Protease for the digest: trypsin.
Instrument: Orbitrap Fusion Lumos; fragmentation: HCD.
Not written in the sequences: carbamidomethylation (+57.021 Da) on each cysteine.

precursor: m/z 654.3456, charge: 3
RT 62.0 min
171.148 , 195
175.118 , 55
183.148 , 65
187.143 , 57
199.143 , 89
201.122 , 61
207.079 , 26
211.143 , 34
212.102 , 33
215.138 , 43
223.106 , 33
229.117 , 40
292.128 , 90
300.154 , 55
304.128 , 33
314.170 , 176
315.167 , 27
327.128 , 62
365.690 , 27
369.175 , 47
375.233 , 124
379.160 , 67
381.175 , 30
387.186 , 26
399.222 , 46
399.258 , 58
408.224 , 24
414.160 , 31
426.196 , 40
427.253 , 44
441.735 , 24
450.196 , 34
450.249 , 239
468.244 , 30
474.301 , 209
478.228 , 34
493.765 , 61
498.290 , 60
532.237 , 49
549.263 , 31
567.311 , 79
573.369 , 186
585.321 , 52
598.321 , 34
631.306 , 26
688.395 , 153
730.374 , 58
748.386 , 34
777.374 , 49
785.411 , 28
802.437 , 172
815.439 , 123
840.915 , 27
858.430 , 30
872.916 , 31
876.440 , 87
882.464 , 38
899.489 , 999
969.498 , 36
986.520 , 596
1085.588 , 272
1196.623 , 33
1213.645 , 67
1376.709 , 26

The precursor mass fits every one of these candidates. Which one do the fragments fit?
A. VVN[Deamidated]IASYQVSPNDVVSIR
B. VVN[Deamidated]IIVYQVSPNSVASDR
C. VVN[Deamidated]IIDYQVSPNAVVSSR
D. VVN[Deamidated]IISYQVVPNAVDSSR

Chosen: A (VVN[Deamidated]IASYQVSPNDVVSIR).

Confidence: 0.99
Fragment matches:
- 899.49: y8
- 986.52: y9
- 1085.59: y10
- 450.25: y8++
- 474.30: y4
- 171.15: a2
- 573.37: y5
- 314.17: b3
- 802.44: y7
- 688.40: y6
- 375.23: y3
- 292.13: int YQ
- 199.14: b2
- 876.44: b8
- 567.31: b6-H2O
- 379.16: int SYQ
- 1213.65: y11
- 327.13: int PND
- 493.77: y9++
- 201.12: int SI
- 498.29: b5
- 399.26: a4
- 730.37: b7-H2O
- 175.12: y1
- 300.15: int N[Deamidated]IA
- 585.32: b6
- 399.22: int VN[Deamidated]IA
- 427.25: b4
- 426.20: int PNDV
- 229.12: int N[Deamidated]I
- 882.46: y8-NH3
- 969.50: y9-NH3
- 478.23: int SYQV
- 450.20: int ASYQ
- 748.39: b7
- 598.32: y11-H2O++
- 1196.62: y11-NH3
- 212.10: int PN
- 414.16: int SPND
- 858.43: b8-H2O
- 785.41: y7-NH3
- 315.17: int QVS
- 1376.71: y12
- 387.19: int N[Deamidated]IAS
- 441.74: y8-NH3++